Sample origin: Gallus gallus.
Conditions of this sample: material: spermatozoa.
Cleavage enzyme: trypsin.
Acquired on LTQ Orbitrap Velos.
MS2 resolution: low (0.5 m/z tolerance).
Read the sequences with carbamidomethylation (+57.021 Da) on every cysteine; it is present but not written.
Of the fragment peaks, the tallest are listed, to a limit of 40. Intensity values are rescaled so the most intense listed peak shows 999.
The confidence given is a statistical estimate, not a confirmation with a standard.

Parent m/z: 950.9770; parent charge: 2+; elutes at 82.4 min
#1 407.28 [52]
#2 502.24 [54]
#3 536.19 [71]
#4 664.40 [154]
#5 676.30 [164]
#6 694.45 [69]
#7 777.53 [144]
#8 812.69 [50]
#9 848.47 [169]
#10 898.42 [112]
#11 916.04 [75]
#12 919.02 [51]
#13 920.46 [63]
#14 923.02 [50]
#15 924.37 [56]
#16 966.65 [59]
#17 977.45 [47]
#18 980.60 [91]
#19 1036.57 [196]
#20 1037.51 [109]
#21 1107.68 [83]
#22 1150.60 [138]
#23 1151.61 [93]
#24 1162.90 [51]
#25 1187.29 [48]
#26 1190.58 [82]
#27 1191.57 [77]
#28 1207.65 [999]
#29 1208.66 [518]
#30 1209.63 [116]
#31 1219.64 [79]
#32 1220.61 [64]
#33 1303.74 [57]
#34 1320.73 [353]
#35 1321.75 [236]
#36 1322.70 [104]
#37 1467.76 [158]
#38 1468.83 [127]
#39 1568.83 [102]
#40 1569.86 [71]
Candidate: FLQKCENWMKFLEK
Confidence: 60%
Precursor neutral mass: 1899.939 Da
Peak assignments: y9-NH3 = 1207.65, y9-NH3 iso1 = 1208.66, y5 = 664.40, y6-H2O = 777.53, b9-H2O = 1219.64, y4 = 536.19, b7 = 920.46